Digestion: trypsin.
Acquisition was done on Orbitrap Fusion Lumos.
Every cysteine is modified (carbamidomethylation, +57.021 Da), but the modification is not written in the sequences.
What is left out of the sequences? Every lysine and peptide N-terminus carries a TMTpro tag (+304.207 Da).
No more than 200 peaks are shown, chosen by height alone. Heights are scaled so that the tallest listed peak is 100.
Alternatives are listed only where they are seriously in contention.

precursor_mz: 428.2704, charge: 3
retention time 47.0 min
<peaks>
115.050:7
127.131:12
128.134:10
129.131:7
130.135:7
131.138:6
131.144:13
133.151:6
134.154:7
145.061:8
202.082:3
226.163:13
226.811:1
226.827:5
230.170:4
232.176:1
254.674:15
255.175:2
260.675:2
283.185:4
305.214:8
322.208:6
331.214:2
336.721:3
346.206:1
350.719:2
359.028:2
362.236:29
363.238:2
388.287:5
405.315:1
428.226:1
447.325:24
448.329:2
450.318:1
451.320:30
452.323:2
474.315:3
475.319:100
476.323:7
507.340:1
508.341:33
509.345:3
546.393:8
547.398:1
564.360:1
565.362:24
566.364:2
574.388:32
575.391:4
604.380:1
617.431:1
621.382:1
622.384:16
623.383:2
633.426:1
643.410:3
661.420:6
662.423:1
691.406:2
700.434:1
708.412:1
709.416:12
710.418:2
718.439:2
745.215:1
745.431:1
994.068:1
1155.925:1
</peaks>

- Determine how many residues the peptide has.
  Residues: 8.

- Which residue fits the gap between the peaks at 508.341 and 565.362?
  A residue mass of 57.021, that of glycine (G), matches the observed gap of 57.021.

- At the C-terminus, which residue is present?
  K (lysine).

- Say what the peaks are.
  115.05 -> internal-GG, 127.13 -> tag reporter, 128.13 -> tag reporter, 129.13 -> tag reporter, 130.14 -> tag reporter, 131.14 -> tag reporter, 131.14 -> tag reporter, 133.15 -> tag reporter, 134.15 -> tag reporter, 145.06 -> internal-SG, 202.08 -> internal-SGG, 226.16 -> y(1)++, 254.67 -> y(2)++, 255.18 -> y(2)++ isotope, 283.19 -> y(3)++, 305.21 -> tag ion, 346.21 -> y(5)-H2O++, 362.24 -> b(1), 363.24 -> b(1) isotope, 447.33 -> a(2), 448.33 -> a(2) isotope, 451.32 -> y(1), 452.32 -> y(1) isotope, 475.32 -> b(2), 476.32 -> b(2) isotope, 508.34 -> y(2), 509.35 -> y(2) isotope, 546.39 -> a(3), 547.40 -> a(3) isotope, 565.36 -> y(3), 566.36 -> y(3) isotope, 574.39 -> b(3), 575.39 -> b(3) isotope, 622.38 -> y(4), 623.38 -> y(4) isotope, 633.43 -> a(4), 643.41 -> b(4)-H2O, 661.42 -> b(4), 662.42 -> b(4) isotope, 691.41 -> y(5)-H2O, 700.43 -> b(5)-H2O, 709.42 -> y(5), 710.42 -> y(5) isotope, 718.44 -> b(5)

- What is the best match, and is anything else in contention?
  GLVSGGGK
ID confidence: very strong, 99%

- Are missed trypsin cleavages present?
  It has none.

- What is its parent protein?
  Large ribosomal subunit protein uL4 (rplD, P61061), residues 55 to 62.